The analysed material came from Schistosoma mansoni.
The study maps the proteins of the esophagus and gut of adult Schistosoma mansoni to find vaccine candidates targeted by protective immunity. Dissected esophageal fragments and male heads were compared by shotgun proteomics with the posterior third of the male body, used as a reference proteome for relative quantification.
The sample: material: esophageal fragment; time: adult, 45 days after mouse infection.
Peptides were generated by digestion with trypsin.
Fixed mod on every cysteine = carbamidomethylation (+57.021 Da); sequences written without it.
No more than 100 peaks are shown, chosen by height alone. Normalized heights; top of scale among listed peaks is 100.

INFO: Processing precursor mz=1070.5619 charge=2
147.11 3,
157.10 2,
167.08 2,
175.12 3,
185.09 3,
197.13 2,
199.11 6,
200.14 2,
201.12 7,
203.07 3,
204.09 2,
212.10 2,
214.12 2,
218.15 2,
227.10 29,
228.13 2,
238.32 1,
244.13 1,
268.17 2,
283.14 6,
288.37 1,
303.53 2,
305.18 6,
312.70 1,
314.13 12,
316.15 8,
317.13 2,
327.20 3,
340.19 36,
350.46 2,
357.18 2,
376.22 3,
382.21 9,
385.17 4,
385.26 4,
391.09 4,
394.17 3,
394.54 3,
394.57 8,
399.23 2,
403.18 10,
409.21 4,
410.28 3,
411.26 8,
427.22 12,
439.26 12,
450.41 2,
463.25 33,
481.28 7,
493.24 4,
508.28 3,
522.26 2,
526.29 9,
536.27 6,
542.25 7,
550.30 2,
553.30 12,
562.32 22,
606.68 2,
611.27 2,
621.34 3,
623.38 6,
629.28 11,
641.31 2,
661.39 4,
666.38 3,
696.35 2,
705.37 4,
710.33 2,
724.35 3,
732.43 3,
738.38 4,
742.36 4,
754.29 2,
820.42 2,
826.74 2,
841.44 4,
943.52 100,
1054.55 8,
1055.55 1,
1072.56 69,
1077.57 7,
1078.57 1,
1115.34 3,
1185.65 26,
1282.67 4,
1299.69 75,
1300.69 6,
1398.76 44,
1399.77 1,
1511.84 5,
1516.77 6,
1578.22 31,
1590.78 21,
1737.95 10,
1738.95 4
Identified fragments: 147.11 y1 +K; 218.15 y2 +A; 305.18 y3 +S; 376.22 y4 +A; 463.25 y5 +S; 562.32 y6 +V; 661.39 y7 +V; 732.43 y8 +A; 943.52 y10 +PN; 1072.56 y11 +E; 1185.65 y12 +I; 1299.69 y13 +N; 1398.76 y14 +V; 1511.84 y15 +L; 1737.95 y17 +PE; 203.07 b2 +SD; 316.15 b3 +I; 403.18 b4 +S; 629.28 b6 +PE; 742.36 b7 +L; 841.44 b8 +V; 200.14 y2-H2O; 201.12 y2-NH3; 1054.55 y11-H2O; 1282.67 y13-NH3; 385.17 b4-H2O; 611.27 b6-H2O; 724.35 b7-H2O; 157.10 internal SP-CO; 167.08 internal SP-H2O; 185.09 internal SP; 199.11 internal PE-CO; 212.10 internal PN; 214.12 internal VN; 227.10 internal PE; 228.13 internal NI; 283.14 internal PNA; 314.13 internal SPE; 327.20 internal LVN; 340.19 internal PEL; 357.18 internal NIE; 382.21 internal PNAV; 427.22 internal ISPE; 439.26 internal PELV; 481.28 internal PNAVV; 553.30 internal PELVN; 666.38 internal PELVNI; 1055.55 y11-H2O M+1; 1300.69 y13 M+1; 1399.77 y14 M+1; 1738.95 y17 M+1
Proposed sequence: SDISPELVNIEPNAVVSASAK (very strong)
Modifications: none | Chemical formula: C92H154N24O34 | Mass error: +1.6 ppm | Intensity explained: 77% | Cleavages seen: 17 of 20 | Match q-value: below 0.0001 | Precursor neutral mass: 2139.109 Da | Residues whose order the peaks leave open: S1-D2, P5-E6, P12-N13